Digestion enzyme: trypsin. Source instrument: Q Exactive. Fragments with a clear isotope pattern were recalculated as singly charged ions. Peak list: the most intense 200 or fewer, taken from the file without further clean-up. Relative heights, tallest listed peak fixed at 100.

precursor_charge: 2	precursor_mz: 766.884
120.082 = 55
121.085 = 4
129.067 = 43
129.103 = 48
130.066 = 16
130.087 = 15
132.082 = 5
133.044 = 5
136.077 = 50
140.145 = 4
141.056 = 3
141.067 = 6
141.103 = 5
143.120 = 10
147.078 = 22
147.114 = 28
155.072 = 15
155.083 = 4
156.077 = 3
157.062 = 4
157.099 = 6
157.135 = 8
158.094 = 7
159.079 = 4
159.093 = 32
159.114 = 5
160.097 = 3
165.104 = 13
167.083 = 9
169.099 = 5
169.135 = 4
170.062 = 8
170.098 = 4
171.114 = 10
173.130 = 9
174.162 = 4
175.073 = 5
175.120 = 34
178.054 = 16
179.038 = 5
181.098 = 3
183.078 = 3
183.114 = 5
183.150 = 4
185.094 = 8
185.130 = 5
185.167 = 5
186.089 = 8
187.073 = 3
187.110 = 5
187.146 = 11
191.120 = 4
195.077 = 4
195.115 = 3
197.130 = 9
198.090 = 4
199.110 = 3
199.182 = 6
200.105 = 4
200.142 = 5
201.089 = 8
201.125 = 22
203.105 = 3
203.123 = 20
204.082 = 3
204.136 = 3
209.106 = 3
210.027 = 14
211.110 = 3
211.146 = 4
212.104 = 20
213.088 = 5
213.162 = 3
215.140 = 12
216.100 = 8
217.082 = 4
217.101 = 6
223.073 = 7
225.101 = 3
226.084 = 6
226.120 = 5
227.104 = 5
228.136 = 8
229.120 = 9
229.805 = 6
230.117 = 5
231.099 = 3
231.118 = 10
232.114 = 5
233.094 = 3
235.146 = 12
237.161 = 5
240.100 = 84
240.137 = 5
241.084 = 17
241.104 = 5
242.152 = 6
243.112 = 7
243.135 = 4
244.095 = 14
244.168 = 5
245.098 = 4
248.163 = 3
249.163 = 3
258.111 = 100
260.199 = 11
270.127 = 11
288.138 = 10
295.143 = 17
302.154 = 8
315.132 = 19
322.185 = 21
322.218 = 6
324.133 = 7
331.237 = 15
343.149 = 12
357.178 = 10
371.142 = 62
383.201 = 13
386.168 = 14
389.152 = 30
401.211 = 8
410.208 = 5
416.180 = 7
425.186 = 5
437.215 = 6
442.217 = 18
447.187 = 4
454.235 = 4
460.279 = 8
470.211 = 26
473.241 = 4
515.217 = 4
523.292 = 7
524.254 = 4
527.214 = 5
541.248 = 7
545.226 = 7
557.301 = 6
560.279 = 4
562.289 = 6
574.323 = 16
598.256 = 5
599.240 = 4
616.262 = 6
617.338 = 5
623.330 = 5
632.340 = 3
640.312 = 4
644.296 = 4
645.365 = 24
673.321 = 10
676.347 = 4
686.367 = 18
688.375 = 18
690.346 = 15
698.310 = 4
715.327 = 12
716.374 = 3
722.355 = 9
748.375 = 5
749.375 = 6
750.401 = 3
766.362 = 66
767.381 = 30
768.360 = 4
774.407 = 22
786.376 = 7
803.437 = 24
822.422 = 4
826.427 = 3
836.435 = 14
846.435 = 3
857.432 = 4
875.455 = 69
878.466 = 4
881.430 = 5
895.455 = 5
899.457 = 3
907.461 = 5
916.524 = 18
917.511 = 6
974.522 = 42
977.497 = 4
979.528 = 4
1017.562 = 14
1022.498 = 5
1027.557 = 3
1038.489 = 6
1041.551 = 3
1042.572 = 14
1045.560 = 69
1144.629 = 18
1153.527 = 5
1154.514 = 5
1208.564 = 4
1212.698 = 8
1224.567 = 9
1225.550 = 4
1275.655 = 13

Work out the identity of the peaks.
- y1+, 147.11
- y2+, 260.20
- y3+, 331.24
- y4+, 460.28
- y5+, 574.32
- y6+, 645.37
- y7+, 774.41
- y8+, 875.46
- y9+, 974.52
- y10+, 1045.56
- y11+, 1144.63
- b2+, 258.11
- b3+, 389.15
- y1-H2O+, 129.10
- y1-NH3+, 130.09
- y5-NH3+, 557.30
- y10-H2O+, 1027.56
- b2-H2O+, 240.10
- b2-NH3+, 241.08
- b3-H2O+, 371.14
- b4-H2O+, 470.21
- b5-H2O+, 541.25
- b6-H2O+, 640.31
- a2+, 230.12
- internal MVA, 302.15
- internal EAN, 315.13
- internal ANEA, 386.17
- internal TEAN, 416.18
- b2-H2O+ 13C, 241.10

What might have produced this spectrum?
EQMVAVTEANEALK (99%)

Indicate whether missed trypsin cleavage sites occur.
Missed sites: 0.

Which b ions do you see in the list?
b2 and b3.